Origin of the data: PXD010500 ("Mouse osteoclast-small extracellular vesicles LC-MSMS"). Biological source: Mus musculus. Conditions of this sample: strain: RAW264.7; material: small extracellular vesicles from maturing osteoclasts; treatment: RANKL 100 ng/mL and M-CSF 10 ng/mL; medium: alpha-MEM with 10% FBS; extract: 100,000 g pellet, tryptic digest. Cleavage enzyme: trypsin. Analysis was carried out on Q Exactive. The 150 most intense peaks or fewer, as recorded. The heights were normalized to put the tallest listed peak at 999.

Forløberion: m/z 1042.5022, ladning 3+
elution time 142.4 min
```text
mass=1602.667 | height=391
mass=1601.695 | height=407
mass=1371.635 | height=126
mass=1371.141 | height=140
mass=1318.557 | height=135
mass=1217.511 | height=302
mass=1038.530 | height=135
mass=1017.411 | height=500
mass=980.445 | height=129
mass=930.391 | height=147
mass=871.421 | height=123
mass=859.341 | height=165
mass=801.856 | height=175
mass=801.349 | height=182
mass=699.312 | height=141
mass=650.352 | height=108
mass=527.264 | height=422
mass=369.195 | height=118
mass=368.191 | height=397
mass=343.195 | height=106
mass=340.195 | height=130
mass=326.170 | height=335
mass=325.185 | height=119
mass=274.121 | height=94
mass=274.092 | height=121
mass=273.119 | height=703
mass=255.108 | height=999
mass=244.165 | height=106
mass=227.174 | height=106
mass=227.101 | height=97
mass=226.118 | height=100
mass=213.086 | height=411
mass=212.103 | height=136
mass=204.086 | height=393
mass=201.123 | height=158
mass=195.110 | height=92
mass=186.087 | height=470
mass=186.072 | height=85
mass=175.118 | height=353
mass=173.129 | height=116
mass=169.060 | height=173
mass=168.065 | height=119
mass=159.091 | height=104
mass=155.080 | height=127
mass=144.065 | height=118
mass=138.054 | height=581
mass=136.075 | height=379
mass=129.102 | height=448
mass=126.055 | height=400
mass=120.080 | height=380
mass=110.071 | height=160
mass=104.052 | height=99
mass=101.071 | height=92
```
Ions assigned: y1 +R = 175.118; y5 = 527.264; y7 +GD = 699.312; y8 +C[Carbamidomethyl] = 859.341; y9 +A = 930.391; y10 +S = 1017.411; y12 +SL = 1217.511; y13 +T = 1318.557; y15 +PW = 1601.695; y15^2 = 801.349; y19^2 = 980.445; b2 +GQ = 186.087; b3 +S = 273.119; y4-NH3^2 = 212.103; b2-NH3 = 169.060; b3-H2O = 255.108; b4-H2O = 368.191; internal SL-CO = 173.129; internal SL = 201.123; internal PD = 213.086; internal IL = 227.174; internal LTQ-H2O = 325.185; internal LPD = 326.170; internal LTQ = 343.195; immonium Q = 101.071; immonium H = 110.071; immonium W = 159.091; b3 M+1 = 274.121; b4-H2O M+1 = 369.195; y15^2 M+1 = 801.856
Best match: GQSLPDILTQLGEATPWTSLSAC[Carbamidomethyl]GDSAGHR
Probability correct: 90%
Calculated mass: 3124.4884 Da
Precursor mass error: -1.2 ppm
Share of listed intensity explained: 62%
Backbone bonds with an ion: 12 of 29
Protein match: Protein misato homolog 1 (Msto1, Q2YDW2)
Stretches of unproven order: G1-Q2, L4-L11, G12-T15, P16-W17, S19-L20, G24-D25, S26-H29